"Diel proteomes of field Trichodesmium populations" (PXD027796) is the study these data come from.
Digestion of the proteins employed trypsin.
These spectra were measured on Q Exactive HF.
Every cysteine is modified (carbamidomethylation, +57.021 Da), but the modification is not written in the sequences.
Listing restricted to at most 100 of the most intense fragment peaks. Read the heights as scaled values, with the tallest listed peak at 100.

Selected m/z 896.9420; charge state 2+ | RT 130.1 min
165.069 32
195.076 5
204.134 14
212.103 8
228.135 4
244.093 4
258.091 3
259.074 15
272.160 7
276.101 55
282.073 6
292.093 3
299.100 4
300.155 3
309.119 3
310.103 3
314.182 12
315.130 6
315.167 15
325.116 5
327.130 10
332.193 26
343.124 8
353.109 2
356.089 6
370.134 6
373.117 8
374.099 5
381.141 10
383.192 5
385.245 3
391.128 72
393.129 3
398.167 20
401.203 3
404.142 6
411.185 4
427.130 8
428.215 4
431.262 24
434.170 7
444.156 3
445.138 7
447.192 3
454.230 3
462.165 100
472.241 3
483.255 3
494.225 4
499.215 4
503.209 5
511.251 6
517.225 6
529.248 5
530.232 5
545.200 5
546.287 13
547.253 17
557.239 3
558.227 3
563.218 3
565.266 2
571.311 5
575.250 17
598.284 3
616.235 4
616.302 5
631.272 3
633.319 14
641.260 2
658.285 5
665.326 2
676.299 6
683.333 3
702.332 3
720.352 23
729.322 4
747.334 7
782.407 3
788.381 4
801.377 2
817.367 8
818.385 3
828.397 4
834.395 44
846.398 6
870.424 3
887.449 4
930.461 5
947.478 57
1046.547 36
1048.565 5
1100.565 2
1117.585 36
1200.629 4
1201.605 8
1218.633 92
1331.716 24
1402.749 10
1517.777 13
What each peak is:
204.134 → y2
332.193 → y3
431.262 → y4
546.287 → y5
633.319 → y6
720.352 → y7
834.395 → y8
947.478 → y9
1046.547 → y10
1117.585 → y11
1218.633 → y12
1331.716 → y13
1402.749 → y14
1517.777 → y15
276.101 → b2
391.128 → b3
462.165 → b4
575.250 → b5
676.299 → b6
747.334 → b7
846.398 → b8
314.182 → y3-H2O
315.167 → y3-NH3
817.367 → y8-NH3
930.461 → y9-NH3
1100.565 → y11-NH3
1200.629 → y12-H2O
1201.605 → y12-NH3
212.103 → b2-CH4SO
258.091 → b2-H2O
259.074 → b2-NH3
327.130 → b3-CH4SO
373.117 → b3-H2O
374.099 → b3-NH3
398.167 → b4-CH4SO
444.156 → b4-H2O
445.138 → b4-NH3
511.251 → b5-CH4SO
557.239 → b5-H2O
558.227 → b5-NH3
658.285 → b6-H2O
683.333 → b7-CH4SO
729.322 → b7-H2O
782.407 → b8-CH4SO
828.397 → b8-H2O
434.170 → a4
547.253 → a5
228.135 → internal-IN
244.093 → internal-QD
272.160 → internal-TAV
300.155 → internal-DAI
315.130 → internal-QDA
385.245 → internal-ITAV
401.203 → internal-DAIT
404.142 → internal-NSSD
428.215 → internal-QDAI
Leading candidate: M[+15.9949]QDAITAVINSSDVQGK
Estimated confidence: 99%
Close rivals: none found
Chemical formula: C73H125N21O29S; Calculated monoisotopic mass: 1791.8673 Da; Precursor error: +1.2 ppm; Intensity explained: 81%; Bond coverage: 14 of 16; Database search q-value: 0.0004; Observed mass: 1791.869 Da